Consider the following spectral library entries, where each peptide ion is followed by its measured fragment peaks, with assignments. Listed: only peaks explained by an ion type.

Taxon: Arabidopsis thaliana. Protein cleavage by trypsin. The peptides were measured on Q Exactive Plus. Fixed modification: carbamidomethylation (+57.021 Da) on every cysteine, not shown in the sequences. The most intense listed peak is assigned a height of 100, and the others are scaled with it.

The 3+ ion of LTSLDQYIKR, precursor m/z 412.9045
101.071,6% imm(Q) | 136.076,13% imm(Y) | 161.092,19% internal TS-CO | 171.076,8% internal TS-H2O | 173.127,100% internal SL-CO | 175.119,47% y(1) | 183.112,4% internal SL-H2O | 187.145,56% a(2) | 189.086,17% internal TS | 197.127,9% b(2)-H2O
201.122,32% internal SL | 215.140,22% b(2) | 229.118,7% internal LD | 244.092,11% internal DQ | 284.160,12% b(3)-H2O | 303.216,22% y(2) | 316.151,9% internal SLD | 345.700,11% y(5)-NH3++ | 354.214,6% y(5)++ | 416.300,24% y(3)
444.207,4% internal SLDQ | 468.271,20% y(7)++ | 511.783,35% y(8)++ | 562.311,20% y(9)++ | 579.360,40% y(4) | 690.404,12% y(5)-NH3 | 707.419,40% y(5) | 805.415,10% y(6)-NH3 | 822.441,80% y(6) | 935.536,17% y(7)
1022.551,4% y(8)
Est. probability: 99%

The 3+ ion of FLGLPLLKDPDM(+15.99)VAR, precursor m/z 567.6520
120.080,100% imm(F) | 143.118,9% internal LG-CO | 171.111,4% internal LG | 175.119,10% y(1) | 183.149,23% internal LP-CO | 211.143,29% internal LP | 213.086,2% internal DP | 233.164,59% a(2) | 242.185,7% internal LK | 261.158,26% b(2)
268.165,6% internal GLP | 318.181,44% b(3) | 324.226,11% internal LPL | 357.210,2% internal LKD | 381.247,6% internal LGLP | 452.319,4% internal PLLK | 492.260,6% y(4) | 530.778,2% y(9)++ | 635.842,11% y(11)++ | 704.341,30% y(6)
720.885,2% y(13)++ | 819.365,12% y(7) | 947.453,9% y(8) | 1060.544,8% y(9)
Est. probability: 99%